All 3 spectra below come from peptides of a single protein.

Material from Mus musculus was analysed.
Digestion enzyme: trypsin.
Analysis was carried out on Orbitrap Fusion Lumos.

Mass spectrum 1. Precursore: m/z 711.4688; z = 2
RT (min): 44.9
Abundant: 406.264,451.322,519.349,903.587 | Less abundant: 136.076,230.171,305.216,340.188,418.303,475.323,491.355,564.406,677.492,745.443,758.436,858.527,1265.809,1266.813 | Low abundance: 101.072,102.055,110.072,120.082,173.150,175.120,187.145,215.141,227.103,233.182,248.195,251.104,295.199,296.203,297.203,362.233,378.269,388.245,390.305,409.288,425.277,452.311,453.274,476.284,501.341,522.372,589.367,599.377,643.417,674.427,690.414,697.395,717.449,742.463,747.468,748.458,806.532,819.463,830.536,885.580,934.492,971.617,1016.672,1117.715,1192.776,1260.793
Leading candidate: (tmtpro)-TIPELLK(tmtpro) (confidence 0.99)
Assignments:
ion	m/z
y1	451.322
y2	564.406
y3	677.492
y4	806.532
y5	903.587
y6	1016.672
b1	406.264
b2	519.349
b4	745.443
b5	858.527
b6	971.617
y5-H2O	885.580
b2-H2O	501.341
a1	378.269
a2	491.355
a4	717.449
a5	830.536
int(PE)	227.103
int(IPE)	340.188
int(IPEL)	453.274
E immonium	102.055
cleaved tag	305.216

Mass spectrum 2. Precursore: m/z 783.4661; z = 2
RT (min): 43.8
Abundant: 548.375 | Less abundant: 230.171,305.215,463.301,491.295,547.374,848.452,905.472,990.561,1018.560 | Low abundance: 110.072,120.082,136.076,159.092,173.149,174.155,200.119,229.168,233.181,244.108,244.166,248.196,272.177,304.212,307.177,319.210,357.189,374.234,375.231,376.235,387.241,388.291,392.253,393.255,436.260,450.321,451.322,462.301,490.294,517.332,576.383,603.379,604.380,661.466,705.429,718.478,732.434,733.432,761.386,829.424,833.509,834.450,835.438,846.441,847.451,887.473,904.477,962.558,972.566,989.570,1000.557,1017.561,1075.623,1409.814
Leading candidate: (tmtpro)-WIEDGIPK(tmtpro) (confidence 0.99)
Assignments:
ion	m/z
y1	451.322
y2	548.375
y3	661.466
y4	718.478
y5	833.509
y6	962.558
b1	491.295
b2	604.380
b3	733.432
b4	848.452
b5	905.472
b6	1018.560
b6-H2O	1000.557
a1	463.301
a2	576.383
a3	705.429
a6	990.561
W immonium	159.092
cleaved tag	305.215

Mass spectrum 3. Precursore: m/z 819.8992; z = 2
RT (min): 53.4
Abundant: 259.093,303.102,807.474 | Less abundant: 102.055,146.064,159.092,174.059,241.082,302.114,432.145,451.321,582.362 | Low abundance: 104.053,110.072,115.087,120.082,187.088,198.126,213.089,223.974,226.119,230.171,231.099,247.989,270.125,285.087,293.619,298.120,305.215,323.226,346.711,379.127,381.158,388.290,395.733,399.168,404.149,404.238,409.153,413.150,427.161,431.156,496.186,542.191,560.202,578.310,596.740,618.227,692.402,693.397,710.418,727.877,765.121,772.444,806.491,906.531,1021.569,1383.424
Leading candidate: (ac)-MEEWDVPQMK(tmtpro) (confidence 0.99)
Assignments:
ion	m/z
y1	451.321
y2	582.362
y3	710.418
y4	807.474
y6	1021.569
b1	174.059
b2	303.102
b3	432.145
b4	618.227
y3-NH3	693.397
a1	146.064
a3	404.149
int(PQ-CO)	198.126
int(PQ)	226.119
int(EE-CO)	231.099
int(EE-H2O)	241.082
int(EE)	259.093
int(WD)	302.114
int(EWD)	431.156
int(EEWD)	560.202
E immonium	102.055
M immonium	104.053
W immonium	159.092
cleaved tag	305.215

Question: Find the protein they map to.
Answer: Guanine nucleotide-binding protein G(I)/G(S)/G(O) subunit gamma-13 (Gng13, Q9JMF3).

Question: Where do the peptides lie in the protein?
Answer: MEEWDVPQMK (1-10), TIPELLK (30-36), WIEDGIPK (37-44).

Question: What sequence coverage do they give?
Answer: They account for 25 of the protein's 67 residues (37%).